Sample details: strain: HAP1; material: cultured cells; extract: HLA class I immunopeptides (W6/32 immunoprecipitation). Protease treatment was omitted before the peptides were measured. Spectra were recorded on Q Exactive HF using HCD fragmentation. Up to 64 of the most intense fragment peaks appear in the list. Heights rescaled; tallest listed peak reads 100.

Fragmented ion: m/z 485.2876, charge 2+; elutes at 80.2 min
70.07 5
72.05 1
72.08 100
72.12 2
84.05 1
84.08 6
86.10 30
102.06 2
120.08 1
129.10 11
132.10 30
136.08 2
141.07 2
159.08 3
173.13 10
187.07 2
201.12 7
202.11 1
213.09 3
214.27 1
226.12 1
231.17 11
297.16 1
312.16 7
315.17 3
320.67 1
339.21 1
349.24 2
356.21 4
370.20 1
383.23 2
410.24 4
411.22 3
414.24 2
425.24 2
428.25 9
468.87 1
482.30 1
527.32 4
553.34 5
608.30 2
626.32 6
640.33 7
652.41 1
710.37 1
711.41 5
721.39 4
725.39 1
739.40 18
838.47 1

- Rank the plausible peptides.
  {"GEKLPDVVL": 0.99}

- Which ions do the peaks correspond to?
  imm P 70.07
imm V 72.08
imm E-H2O 84.05
imm K-NH3 84.08
imm L/I 86.10
imm E 102.06
y1 132.10
a2 159.08
b2 187.07
PD internal 213.09
y2 231.17
b3-H2O 297.16
b6-NH3(2+) 312.16
b3 315.17
b6(2+) 320.67
b7(2+) 370.20
b4-H2O 410.24
b4-NH3 411.22
LPDV internal 425.24
b4 428.25
b6 640.33
a7 711.41
b7-H2O 721.39
b7 739.40
b8 838.47